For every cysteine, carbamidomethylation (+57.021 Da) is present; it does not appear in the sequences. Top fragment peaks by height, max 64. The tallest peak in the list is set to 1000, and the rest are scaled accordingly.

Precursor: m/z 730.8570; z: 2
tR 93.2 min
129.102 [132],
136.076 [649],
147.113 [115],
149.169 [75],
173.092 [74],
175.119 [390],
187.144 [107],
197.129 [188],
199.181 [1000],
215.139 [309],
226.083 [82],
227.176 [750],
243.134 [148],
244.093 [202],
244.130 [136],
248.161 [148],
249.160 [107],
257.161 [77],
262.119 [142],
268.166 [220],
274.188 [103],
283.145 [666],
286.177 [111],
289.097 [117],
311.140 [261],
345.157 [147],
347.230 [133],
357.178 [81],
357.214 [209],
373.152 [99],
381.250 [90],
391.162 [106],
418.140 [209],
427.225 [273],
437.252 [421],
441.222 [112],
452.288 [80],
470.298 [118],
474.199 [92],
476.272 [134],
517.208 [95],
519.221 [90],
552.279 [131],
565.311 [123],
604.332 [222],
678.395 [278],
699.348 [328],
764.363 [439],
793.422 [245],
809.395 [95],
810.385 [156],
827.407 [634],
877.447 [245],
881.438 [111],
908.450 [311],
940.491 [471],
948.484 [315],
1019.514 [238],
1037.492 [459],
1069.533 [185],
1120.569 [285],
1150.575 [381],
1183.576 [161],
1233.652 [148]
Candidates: {"FYIEDDLYQVR": 0.98}
Modified residues: none | Elemental formula: C68H97N15O21 | Share of listed intensity explained: 27% | Protein's organism: Fusobacterium nucleatum
Fragment annotation:
mz,ion
136.076,imm Y
175.119,y1
257.161,y2-17
274.188,y2
283.145,a2
311.140,b2
565.311,y4
678.395,y5
793.422,y6
908.450,y7
1037.492,y8
1150.575,y9
Further peaks fit a co-eluting peptide: LIITAAICGAEVTK [z=2] - y1 147.113, b2 227.176, y2 248.161, y3 347.230, y4 476.272, y6 604.332, y7 764.363, y8 877.447, y9 948.484, y10 1019.514, y11 1120.569, y12 1233.652

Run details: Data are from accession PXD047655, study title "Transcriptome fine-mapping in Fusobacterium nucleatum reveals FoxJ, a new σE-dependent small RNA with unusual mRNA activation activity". This sample is of Fusobacterium nucleatum subsp. nucleatum ATCC 23726 origin. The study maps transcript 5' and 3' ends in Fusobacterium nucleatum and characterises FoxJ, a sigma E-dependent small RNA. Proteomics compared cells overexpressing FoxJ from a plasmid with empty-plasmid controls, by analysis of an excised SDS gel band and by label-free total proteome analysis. Proteins were subjected to digestion with trypsin. The measurements used Orbitrap Fusion as the mass spectrometer and HCD for fragmentation.